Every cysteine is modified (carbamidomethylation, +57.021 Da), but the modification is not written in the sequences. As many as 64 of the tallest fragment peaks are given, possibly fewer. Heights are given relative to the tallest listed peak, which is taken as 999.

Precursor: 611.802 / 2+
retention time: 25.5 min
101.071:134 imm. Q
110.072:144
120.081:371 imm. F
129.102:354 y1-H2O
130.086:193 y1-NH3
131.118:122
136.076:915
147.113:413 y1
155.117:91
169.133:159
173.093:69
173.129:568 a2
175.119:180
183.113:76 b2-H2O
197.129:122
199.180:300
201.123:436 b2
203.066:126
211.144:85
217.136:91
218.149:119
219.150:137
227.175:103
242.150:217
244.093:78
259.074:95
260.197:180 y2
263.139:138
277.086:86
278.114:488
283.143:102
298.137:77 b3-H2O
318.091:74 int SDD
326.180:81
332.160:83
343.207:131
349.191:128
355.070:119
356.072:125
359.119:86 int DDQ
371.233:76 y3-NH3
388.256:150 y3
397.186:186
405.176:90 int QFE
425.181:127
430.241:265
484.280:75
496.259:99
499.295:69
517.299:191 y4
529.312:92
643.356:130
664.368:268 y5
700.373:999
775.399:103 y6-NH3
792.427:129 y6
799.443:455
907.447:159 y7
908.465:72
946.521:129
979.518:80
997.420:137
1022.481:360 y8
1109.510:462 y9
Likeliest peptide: LSDDQFEQLK (near certain)
Mods: none
Chemical formula: C53H83N13O20
Bond coverage: 9 of 9

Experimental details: Organism(s): Arabidopsis thaliana. Sample conditions: material: anthers; time: flower stage 12-15; genotype: wild type; extract: anti-FLAG immunoprecipitation. Proteolysis was carried out with trypsin. Spectra from LTQ, fragmentation method HCD.